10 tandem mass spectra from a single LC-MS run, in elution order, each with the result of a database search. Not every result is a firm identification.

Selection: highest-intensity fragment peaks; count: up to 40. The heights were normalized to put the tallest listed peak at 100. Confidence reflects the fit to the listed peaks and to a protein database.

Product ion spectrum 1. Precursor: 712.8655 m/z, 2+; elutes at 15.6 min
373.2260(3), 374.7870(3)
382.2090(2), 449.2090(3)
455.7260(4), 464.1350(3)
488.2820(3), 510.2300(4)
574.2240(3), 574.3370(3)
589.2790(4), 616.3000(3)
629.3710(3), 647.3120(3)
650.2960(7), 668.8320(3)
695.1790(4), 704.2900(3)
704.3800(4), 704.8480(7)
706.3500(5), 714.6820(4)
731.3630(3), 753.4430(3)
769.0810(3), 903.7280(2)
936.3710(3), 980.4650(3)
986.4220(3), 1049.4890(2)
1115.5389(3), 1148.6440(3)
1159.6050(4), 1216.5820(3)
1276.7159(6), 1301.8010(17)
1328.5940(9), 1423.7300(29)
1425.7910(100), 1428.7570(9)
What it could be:
  [Carbamidomethyl]-AHSSMVGVNLPQK - 0.30
  AH[Carbamidomethyl]SSMVGVNLPQK - 0.05
Positional isomers that this scan does not fully resolve.
Marked peaks for the leading candidate:
ion	m/z
y11	1159.6050

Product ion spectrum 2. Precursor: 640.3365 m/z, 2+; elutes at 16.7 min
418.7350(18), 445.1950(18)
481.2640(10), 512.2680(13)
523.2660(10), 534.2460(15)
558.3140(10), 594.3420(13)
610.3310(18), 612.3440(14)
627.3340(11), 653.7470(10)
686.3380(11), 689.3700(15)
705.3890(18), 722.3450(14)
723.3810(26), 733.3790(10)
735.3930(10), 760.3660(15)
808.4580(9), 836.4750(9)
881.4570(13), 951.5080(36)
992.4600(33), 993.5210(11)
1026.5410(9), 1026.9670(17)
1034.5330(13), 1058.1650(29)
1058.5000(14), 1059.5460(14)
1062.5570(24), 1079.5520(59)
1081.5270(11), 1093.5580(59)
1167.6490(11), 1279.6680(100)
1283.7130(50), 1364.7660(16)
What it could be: no confident match

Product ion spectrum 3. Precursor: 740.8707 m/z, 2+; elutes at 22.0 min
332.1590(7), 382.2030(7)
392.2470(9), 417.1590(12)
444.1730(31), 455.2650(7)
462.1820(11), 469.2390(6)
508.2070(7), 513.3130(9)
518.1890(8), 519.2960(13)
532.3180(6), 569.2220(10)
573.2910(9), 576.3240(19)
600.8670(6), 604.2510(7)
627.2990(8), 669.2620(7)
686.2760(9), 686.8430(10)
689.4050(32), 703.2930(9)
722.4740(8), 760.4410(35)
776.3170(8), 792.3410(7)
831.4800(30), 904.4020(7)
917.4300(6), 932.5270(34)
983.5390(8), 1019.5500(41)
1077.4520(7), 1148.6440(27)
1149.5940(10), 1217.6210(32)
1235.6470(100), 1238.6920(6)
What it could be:
  [Carbamidomethyl]-STSESTAALGC[Carbamidomethyl]LVK - 0.60
Marked peaks:
ion	m/z
y12	1235.6470
y10	1019.5500
y7	760.4410
y9	932.5270
y12-H2O	1217.6210
y6	689.4050
b4-H2O	444.1730
y8	831.4800
y5	576.3240
y4	519.2960
b4	462.1820
b7-H2O	703.2930
b8	792.3410

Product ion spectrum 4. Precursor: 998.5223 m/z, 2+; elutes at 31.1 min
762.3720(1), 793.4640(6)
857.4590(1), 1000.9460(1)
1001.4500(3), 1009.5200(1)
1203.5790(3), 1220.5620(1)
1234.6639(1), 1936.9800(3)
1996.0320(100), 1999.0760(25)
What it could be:
  LAVTTHGLPC[Carbamidomethyl]LAWASAQ[Deamidated]AK - 0.50
Marked peaks:
ion	m/z
parent	1996.0320
b8	793.4640
y11	1203.5790
b12	1234.6639
y7	762.3720

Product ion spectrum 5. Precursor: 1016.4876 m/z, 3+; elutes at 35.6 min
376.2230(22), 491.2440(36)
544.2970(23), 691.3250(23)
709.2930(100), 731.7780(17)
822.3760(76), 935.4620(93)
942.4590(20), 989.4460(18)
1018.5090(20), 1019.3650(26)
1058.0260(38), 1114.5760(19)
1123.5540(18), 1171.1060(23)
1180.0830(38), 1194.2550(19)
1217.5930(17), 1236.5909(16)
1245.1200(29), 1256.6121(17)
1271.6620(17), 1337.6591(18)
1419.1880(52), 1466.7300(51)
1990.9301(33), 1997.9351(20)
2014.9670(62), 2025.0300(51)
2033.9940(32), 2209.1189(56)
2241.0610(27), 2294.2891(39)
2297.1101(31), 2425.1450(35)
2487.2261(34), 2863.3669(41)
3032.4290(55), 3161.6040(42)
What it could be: unknown

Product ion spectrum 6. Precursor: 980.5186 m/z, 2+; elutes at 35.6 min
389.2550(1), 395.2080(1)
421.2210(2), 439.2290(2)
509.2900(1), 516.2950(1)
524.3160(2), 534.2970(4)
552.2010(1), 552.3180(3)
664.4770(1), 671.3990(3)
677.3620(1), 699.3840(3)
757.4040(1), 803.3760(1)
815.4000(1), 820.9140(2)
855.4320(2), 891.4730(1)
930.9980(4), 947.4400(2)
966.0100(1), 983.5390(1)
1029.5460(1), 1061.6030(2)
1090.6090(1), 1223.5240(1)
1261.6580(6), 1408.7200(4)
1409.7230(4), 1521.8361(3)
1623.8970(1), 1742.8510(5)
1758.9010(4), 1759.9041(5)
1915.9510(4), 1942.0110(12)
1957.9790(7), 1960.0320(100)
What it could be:
  SLHTLFGDE[Methyl]LC[Carbamidomethyl]KVASLR - 0.15
  SLHTLFGDELC[Carbamidomethyl]K[Methyl]VASLR - 0.10
  SLHTLFGD[Methyl]ELC[Carbamidomethyl]KVASLR - 0.10
  SLHTLFGDELC[Carbamidomethyl]KVASLR[Methyl] - 0.05
Positional isomers that this scan does not fully resolve.
Marked peaks for the leading candidate:
ion	m/z
parent	1960.0320
y11	1261.6580
y15	1759.9041
b5-H2O	534.2970
y12 iso1	1409.7230
y12	1408.7200
y13	1521.8361
b5	552.3180
b6	699.3840
a5	524.3160
b4	439.2290
b4-H2O	421.2210

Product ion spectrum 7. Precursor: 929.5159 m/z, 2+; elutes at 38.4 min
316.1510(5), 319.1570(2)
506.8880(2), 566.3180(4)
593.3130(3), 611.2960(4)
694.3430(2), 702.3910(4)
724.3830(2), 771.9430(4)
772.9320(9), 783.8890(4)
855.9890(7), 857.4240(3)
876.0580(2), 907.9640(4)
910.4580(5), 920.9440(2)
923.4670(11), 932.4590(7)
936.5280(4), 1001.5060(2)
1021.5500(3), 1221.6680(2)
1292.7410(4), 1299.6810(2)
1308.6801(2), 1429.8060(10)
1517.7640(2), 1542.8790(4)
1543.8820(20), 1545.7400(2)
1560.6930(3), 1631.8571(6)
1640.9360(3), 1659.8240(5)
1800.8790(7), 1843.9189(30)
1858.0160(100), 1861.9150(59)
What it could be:
  LLSHC[Carbamidomethyl]LLVTLAAHLPAE - 0.90
Calculated monoisotopic mass: 1857.0182 Da
Cleavage: one end was not made by the enzyme
Residues the ladder does not order: S3-C5, L7-V8, T9-A12, P15-A16
Marked peaks:
ion	m/z
parent	1858.0160
b13	1429.8060
b16++	855.9890
y15	1631.8571
y3	316.1510
b14	1542.8790
b5	611.2960
b12	1292.7410
b14++	771.9430
b8	936.5280
b6	724.3830

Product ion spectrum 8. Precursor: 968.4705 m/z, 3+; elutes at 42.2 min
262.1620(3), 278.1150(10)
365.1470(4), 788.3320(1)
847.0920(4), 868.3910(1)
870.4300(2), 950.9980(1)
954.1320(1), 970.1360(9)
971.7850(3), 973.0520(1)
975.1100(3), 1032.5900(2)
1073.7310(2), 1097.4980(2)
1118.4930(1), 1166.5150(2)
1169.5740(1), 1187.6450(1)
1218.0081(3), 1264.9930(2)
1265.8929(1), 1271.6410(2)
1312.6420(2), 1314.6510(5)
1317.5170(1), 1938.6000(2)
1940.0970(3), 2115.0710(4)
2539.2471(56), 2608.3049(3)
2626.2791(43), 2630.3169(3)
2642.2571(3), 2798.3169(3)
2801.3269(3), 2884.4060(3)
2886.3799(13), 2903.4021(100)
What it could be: no confident match

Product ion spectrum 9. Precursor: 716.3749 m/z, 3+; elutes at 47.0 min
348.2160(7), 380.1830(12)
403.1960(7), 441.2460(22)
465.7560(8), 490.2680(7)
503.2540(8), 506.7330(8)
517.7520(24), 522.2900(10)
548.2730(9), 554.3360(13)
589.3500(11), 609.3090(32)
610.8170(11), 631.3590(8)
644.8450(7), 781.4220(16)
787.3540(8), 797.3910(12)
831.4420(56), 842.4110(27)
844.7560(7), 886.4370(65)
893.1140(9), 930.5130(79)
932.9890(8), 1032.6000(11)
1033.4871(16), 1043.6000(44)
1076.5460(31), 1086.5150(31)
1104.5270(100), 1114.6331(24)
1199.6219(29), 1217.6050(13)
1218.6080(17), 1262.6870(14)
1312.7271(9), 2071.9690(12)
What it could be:
  ELD[Carbamidomethyl]RDTVFALVNYIFFK - 0.20
  ELDRD[Carbamidomethyl]TVFALVNYIFFK - 0.20
  E[Carbamidomethyl]LDRDTVFALVNYIFFK - 0.20
  [Carbamidomethyl]-ELDRDTVFALVNYIFFK - 0.10
Positional isomers that this scan does not fully resolve.
Marked peaks for the leading candidate:
ion	m/z
b9	1104.5270
y7	930.5130
b7	886.4370
y6	831.4420
y8	1043.6000
b10++	609.3090
b9-H2O	1086.5150
b10-H2O	1199.6219
y9	1114.6331
y3	441.2460
b10 iso1	1218.6080
b8	1033.4871
b10	1217.6050
y4	554.3360
b13++	797.3910
y8++	522.2900
y7++	465.7560
b6	787.3540
y10++	631.3590

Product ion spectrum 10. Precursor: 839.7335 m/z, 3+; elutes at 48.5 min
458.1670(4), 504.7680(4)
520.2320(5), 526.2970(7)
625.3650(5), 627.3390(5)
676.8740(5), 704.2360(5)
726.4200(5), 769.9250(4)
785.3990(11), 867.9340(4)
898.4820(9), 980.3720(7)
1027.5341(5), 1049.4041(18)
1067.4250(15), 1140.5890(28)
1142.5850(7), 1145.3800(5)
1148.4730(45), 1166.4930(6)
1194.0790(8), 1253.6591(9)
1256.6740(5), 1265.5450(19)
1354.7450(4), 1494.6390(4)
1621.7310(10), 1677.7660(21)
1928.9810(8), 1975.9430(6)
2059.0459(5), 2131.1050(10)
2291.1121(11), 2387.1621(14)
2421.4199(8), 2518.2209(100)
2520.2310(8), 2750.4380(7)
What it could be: none found

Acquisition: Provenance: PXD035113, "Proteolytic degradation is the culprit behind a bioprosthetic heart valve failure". Organism of origin: Homo sapiens. The protease used was trypsin. Mass spectrometer: maXis.